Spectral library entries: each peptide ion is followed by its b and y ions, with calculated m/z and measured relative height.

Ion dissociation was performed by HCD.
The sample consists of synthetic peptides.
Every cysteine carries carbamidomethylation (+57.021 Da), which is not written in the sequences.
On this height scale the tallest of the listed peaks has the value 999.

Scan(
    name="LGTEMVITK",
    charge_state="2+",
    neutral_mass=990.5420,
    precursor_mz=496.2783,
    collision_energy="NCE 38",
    peakList=[(147.113, 779, "y1+"), (171.113, 400, "b2+"), (248.160, 999, "y2+"), (272.160, 60, "b3+"), (361.245, 669, "y3+"), (401.203, 30, "b4+"), (460.313, 340, "y4+"), (532.244, 50, "b5+"), (591.353, 470, "y5+"), (631.312, 50, "b6+"), (720.396, 260, "y6+"), (821.444, 140, "y7+"), (878.465, 490, "y8+")]
)

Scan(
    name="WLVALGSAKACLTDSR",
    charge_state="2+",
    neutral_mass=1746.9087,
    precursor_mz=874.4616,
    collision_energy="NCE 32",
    peakList=[(175.119, 121, "y1+"), (262.151, 545, "y2+"), (300.171, 666, "b2+"), (399.239, 272, "b3+"), (470.276, 242, "b4+"), (583.285, 30, "y11++"), (639.827, 121, "y12++"), (675.346, 303, "y13++"), (724.880, 484, "y14++"), (751.340, 121, "y6+"), (781.422, 121, "y15++"), (822.377, 303, "y7+"), (950.472, 212, "y8+"), (1021.510, 151, "y9+"), (1108.542, 182, "y10+"), (1165.563, 999, "y11+"), (1278.647, 363, "y12+"), (1349.684, 484, "y13+"), (1448.753, 242, "y14+"), (1486.772, 91, "b14+")]
)

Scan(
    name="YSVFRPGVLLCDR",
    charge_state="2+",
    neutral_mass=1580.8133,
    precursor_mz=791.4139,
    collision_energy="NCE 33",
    peakList=[(175.119, 999, "y1+"), (251.103, 210, "b2+"), (290.146, 60, "y2+"), (350.171, 90, "b3+"), (450.177, 50, "y3+"), (453.745, 20, "b8++"), (465.247, 50, "y8++"), (497.239, 20, "b4+"), (510.287, 20, "b9++"), (543.298, 40, "y9++"), (563.261, 60, "y4+"), (616.832, 60, "y10++"), (653.341, 310, "b5+"), (666.366, 40, "y11++"), (676.345, 80, "y5+"), (709.882, 20, "y12++"), (775.413, 40, "y6+"), (807.415, 10, "b7+"), (832.435, 50, "y7+"), (906.483, 90, "b8+"), (929.487, 879, "y8+"), (1019.567, 110, "b9+"), (1132.651, 110, "b10+"), (1407.709, 320, "b12+")]
)

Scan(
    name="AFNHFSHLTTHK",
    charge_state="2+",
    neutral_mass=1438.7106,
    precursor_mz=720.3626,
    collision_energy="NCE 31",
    peakList=[(147.113, 729, "y1+"), (219.113, 250, "b2+"), (284.172, 729, "y2+"), (385.219, 440, "y3+"), (470.215, 589, "b4+"), (486.267, 480, "y4+"), (554.288, 470, "y9++"), (599.351, 260, "y5+"), (611.310, 569, "y10++"), (617.283, 539, "b5+"), (647.310, 200, "b11++"), (684.844, 250, "y11++"), (704.315, 250, "b6+"), (736.410, 280, "y6+"), (823.442, 989, "y7+"), (841.374, 260, "b7+"), (954.458, 500, "b8+"), (970.510, 999, "y8+"), (1055.506, 180, "b9+"), (1107.569, 410, "y9+"), (1156.553, 180, "b10+"), (1221.612, 240, "y10+")]
)

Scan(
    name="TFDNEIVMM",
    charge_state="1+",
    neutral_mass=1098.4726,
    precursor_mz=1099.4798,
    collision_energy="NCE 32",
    peakList=[(249.123, 180, "b2+"), (281.099, 90, "y2+"), (364.150, 140, "b3+"), (478.193, 300, "b4+"), (607.236, 999, "b5+"), (720.320, 200, "b6+")]
)

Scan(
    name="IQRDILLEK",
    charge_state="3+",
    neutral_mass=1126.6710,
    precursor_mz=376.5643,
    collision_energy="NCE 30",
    peakList=[(147.113, 589, "y1+"), (257.143, 300, "b4++"), (276.155, 490, "y2+"), (389.239, 380, "y3+"), (443.771, 160, "y7++"), (502.324, 210, "y4+"), (507.801, 999, "y8++"), (513.278, 639, "b4+"), (626.362, 799, "b5+"), (739.446, 539, "b6+")]
)

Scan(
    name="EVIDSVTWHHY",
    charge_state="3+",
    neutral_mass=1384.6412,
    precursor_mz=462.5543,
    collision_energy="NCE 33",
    peakList=[(182.081, 220, "y1+"), (229.118, 470, "b2+"), (319.140, 839, "y2+"), (321.643, 40, "y4++"), (372.167, 250, "y5++"), (421.701, 200, "y6++"), (456.199, 649, "y3+"), (465.217, 260, "y7++"), (522.730, 509, "y8++"), (534.261, 80, "b9++"), (544.261, 30, "b5+"), (579.272, 110, "y9++"), (642.278, 370, "y4+"), (743.326, 999, "y5+"), (842.394, 180, "y6+"), (929.426, 190, "y7+"), (1044.453, 210, "y8+")]
)

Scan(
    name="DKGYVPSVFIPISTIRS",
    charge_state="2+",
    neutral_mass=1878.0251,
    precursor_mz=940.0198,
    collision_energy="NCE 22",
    peakList=[(244.129, 60, "b2+"), (262.151, 10, "y2+"), (301.151, 20, "b3+"), (464.214, 150, "b4+"), (563.282, 999, "b5+"), (658.882, 60, "y12++"), (660.335, 20, "b6+"), (708.417, 50, "y13++"), (747.367, 30, "b7+"), (773.452, 330, "y7+"), (818.459, 20, "y15++"), (846.436, 100, "b8+"), (882.506, 120, "y16++"), (886.536, 60, "y8+"), (887.499, 110, "b16++"), (993.504, 50, "b9+"), (1033.604, 160, "y9+"), (1106.588, 170, "b10+"), (1219.704, 30, "y11+"), (1316.757, 779, "y12+"), (1415.826, 50, "y13+")]
)

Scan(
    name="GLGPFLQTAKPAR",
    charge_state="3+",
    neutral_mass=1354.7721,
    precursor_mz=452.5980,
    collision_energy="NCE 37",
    peakList=[(171.113, 390, "b2+"), (172.108, 30, "y3++"), (175.119, 290, "y1+"), (228.134, 70, "b3+"), (236.156, 20, "y4++"), (246.156, 40, "y2+"), (322.198, 70, "y6++"), (325.187, 50, "b4+"), (343.209, 849, "y3+"), (386.227, 120, "y7++"), (442.769, 260, "y8++"), (471.304, 340, "y4+"), (507.293, 40, "b10++"), (516.303, 320, "y9++"), (542.341, 450, "y5+"), (555.819, 10, "b11++"), (564.830, 60, "y10++"), (585.340, 10, "b6+"), (593.341, 50, "y11++"), (643.389, 999, "y6+"), (771.447, 879, "y7+"), (884.531, 350, "y8+"), (1013.578, 10, "b10+"), (1031.600, 210, "y9+")]
)

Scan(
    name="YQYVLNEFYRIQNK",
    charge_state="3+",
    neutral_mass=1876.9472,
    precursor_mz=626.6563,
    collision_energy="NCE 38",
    peakList=[(147.113, 222, "y1+"), (261.156, 333, "y2+"), (292.129, 999, "b2+"), (389.214, 55, "y3+"), (455.193, 111, "b3+"), (502.298, 111, "y4+"), (549.291, 55, "y8++"), (606.312, 222, "y9++"), (658.399, 222, "y5+"), (662.854, 278, "y10++"), (712.388, 111, "y11++"), (821.463, 389, "y6+"), (968.531, 500, "y7+"), (1097.574, 333, "y8+"), (1211.617, 611, "y9+"), (1324.701, 444, "y10+")]
)

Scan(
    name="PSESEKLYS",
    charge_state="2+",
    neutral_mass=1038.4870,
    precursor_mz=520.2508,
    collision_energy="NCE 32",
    peakList=[(106.050, 170, "y1+"), (185.092, 699, "b2+"), (269.113, 909, "y2+"), (314.135, 280, "b3+"), (329.656, 50, "b6++"), (386.198, 210, "b7++"), (401.167, 200, "b4+"), (467.729, 470, "b8++"), (510.292, 200, "y4+"), (530.209, 400, "b5+"), (639.335, 150, "y5+"), (658.304, 609, "b6+"), (726.367, 380, "y6+"), (771.388, 679, "b7+"), (855.409, 380, "y7+"), (934.452, 110, "b8+"), (942.441, 999, "y8+")]
)

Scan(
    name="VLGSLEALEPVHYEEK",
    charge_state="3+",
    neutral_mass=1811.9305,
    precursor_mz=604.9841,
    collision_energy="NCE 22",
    peakList=[(213.160, 220, "b2+"), (270.181, 20, "b3+"), (276.155, 10, "y2+"), (357.213, 10, "b4+"), (451.224, 20, "y7++"), (470.297, 10, "b5+"), (515.746, 10, "y8++"), (572.288, 50, "y9++"), (607.806, 40, "y10++"), (672.328, 70, "y11++"), (728.870, 60, "y12++"), (772.386, 50, "y13++"), (800.896, 999, "y14++"), (857.438, 140, "y15++"), (901.441, 50, "y7+"), (1030.484, 20, "y8+")]
)

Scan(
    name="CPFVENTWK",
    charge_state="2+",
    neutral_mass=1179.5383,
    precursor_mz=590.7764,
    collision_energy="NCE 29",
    peakList=[(147.113, 350, "y1+"), (258.091, 190, "b2+"), (333.192, 250, "y2+"), (405.159, 539, "b3+"), (434.240, 70, "y3+"), (504.228, 150, "b4+"), (510.761, 999, "y8++"), (548.283, 260, "y4+"), (633.270, 50, "b5+"), (677.325, 889, "y5+"), (776.394, 779, "y6+"), (848.361, 80, "b7+"), (923.462, 909, "y7+"), (1020.515, 320, "y8+")]
)